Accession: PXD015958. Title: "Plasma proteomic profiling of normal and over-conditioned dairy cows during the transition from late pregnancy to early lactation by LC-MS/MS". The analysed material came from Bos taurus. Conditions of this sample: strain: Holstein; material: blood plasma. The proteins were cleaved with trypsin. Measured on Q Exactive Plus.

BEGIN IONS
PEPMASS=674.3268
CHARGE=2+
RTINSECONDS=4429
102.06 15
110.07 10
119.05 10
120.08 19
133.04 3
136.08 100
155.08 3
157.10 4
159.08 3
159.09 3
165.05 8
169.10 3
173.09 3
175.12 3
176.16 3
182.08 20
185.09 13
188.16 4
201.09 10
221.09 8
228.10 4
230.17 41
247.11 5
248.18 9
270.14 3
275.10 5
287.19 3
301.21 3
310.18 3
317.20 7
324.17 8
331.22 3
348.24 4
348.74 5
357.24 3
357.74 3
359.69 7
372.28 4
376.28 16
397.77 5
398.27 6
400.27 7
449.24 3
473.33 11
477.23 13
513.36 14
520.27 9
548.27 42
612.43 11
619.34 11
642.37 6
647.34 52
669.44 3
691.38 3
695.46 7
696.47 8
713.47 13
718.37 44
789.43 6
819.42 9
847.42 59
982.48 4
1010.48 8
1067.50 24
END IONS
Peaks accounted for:
- 182.08: y1 +Y
- 317.20: b1 +[+229.1629]-S
- 477.23: b2 +C[+57.0215]
- 548.27: b3 +A
- 647.34: b4 +V
- 718.37: b5 +A
- 847.42: b6 +E
- 1010.48: b7 +Y
- 1067.50: b8 +G
- 449.24: a2
- 520.27: a3
- 619.34: a4
- 819.42: a6
- 982.48: a7
- 157.10: internal GV
- 173.09: internal AE-CO
- 201.09: internal AE
- 221.09: internal YG
- 102.06: Imm-E
- 133.04: Imm-C(cam)
- 136.08: Imm-Y
- 230.17: whole tag
Sequence: [+229.1629]-SC[+57.0215]AVAEYGVY
Probability correct: 99%
Mods: a TMT 6/10/11-plex tag on the N-terminus and carbamidomethylation on C2
Formula: C57[13C]4H91N12[15N]O19S
Error: +0.8 ppm
Bond coverage: 9 of 9
Source protein: Haptoglobin (HP, Q2TBU0)
Residues: 375-384
Specificity: one end was not made by the enzyme
Order not shown by the fragments: none